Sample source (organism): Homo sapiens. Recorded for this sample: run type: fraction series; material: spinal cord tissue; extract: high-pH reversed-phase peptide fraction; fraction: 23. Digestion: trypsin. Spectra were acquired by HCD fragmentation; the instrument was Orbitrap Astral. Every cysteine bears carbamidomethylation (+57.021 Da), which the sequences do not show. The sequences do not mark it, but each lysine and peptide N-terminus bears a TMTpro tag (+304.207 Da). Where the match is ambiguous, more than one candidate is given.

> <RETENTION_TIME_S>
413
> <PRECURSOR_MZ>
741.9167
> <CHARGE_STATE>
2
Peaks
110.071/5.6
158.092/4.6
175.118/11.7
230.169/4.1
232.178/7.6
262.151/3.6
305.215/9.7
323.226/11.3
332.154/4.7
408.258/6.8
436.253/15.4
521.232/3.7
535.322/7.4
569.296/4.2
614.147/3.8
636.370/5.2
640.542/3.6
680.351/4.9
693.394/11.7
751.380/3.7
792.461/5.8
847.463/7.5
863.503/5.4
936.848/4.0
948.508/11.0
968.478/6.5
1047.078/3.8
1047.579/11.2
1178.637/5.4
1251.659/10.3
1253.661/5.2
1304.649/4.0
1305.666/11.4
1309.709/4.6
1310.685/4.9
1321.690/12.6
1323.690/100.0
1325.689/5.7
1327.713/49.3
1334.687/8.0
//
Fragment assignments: y(1) 175.118 | y(2) 262.151 | y(9) 847.463 | y(10) 948.508 | y(11) 1047.579 | b(1) 436.253 | b(2) 535.322 | b(3) 636.370 | b(4) 693.394 | b(5) 792.461 | b(6) 863.503 | y(1)-NH3 158.092 | y(3)-NH3 332.154 | a(1) 408.258 | whole tag 305.215
Top hit: MVTGVASALSSR (99%)
Modified residues: only the fixed ones | Residues whose order the peaks leave open: S7-S10